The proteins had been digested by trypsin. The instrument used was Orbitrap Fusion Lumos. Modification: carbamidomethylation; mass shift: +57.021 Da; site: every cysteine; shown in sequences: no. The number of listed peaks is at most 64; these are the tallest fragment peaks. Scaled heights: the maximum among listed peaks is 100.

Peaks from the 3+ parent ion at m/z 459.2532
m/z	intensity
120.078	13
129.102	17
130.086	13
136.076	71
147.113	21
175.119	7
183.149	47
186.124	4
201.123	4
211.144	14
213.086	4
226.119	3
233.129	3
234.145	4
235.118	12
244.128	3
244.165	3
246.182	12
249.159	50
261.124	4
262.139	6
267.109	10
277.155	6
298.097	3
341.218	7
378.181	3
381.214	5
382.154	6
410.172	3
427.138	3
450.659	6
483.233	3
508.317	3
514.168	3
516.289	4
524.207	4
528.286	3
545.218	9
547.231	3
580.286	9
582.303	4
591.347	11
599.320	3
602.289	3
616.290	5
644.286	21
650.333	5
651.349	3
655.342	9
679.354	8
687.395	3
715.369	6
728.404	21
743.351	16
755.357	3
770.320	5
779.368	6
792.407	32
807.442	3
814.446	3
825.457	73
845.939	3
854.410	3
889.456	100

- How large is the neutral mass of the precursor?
  1374.738 Da, which is the difference m/z − 1.00728 multiplied by 3.

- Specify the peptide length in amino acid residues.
  Number of residues: 11.

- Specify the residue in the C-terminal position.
  Lysine, symbol K.

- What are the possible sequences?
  {"IYPLPHM(+15.99)YVVK": "almost certain, 99%"}

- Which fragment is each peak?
  - 129.102: y1-H2O
- 130.086: y1-NH3
- 136.076: immonium Y
- 147.113: y1
- 183.149: int. PL-CO
- 211.144: int. PL
- 233.129: int. YP-CO
- 235.118: int. PH
- 246.182: y2
- 249.159: a2
- 261.124: int. YP
- 277.155: b2
- 382.154: int. PHM(+15.99)
- 410.172: int. M(+15.99)YV
- 508.317: y4
- 545.218: int. PHM(+15.99)Y
- 547.231: int. HM(+15.99)YV
- 591.347: y5-CH4SO
- 644.286: int. PHM(+15.99)YV
- 655.342: y5
- 728.404: y6-CH4SO
- 743.351: int. PHM(+15.99)YVV
- 755.357: int. PLPHM(+15.99)Y
- 792.407: y6
- 825.457: y7-CH4SO
- 889.456: y7

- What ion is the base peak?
  For m/z 889.456, the assignment is y7: the last 7 residues (PHMYVVK), charge 1+.

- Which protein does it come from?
  Succinate dehydrogenase [ubiquinone] iron-sulfur subunit, mitochondrial (g.18383, A0A1B6GN00, Cuerna arida), residues 91 to 101 (shared; other genes: 1).